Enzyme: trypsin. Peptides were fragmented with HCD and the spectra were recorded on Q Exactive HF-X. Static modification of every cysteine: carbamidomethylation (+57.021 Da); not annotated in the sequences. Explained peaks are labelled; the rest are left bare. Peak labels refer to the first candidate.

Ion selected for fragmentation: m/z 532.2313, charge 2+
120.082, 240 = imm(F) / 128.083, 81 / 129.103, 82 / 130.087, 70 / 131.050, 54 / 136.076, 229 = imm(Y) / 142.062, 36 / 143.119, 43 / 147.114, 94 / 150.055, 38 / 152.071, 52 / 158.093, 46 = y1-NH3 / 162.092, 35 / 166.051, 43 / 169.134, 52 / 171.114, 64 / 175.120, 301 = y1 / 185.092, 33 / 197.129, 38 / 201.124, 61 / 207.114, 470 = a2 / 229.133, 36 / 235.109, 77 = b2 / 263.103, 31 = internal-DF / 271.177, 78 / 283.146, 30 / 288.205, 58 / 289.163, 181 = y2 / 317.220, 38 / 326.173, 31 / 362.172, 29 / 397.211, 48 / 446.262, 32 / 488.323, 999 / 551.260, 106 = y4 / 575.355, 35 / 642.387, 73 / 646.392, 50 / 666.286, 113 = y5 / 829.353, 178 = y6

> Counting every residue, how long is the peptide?
Residue count: 8.

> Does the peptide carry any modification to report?
Negative.

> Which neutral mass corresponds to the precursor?
From (m/z − 1.00728) × 2 we get 1062.448 Da.

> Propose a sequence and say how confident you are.
SFYDFDNR
Reliability: 98%

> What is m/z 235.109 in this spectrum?
The peak at m/z 235.109 belongs to b2, i.e. the first 2 residues (SF), charge 1+.

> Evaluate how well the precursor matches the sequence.
Calculated m/z 532.2276 implies an error of +6.9 ppm.

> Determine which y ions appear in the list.
y1, y2, y4, y5 and y6.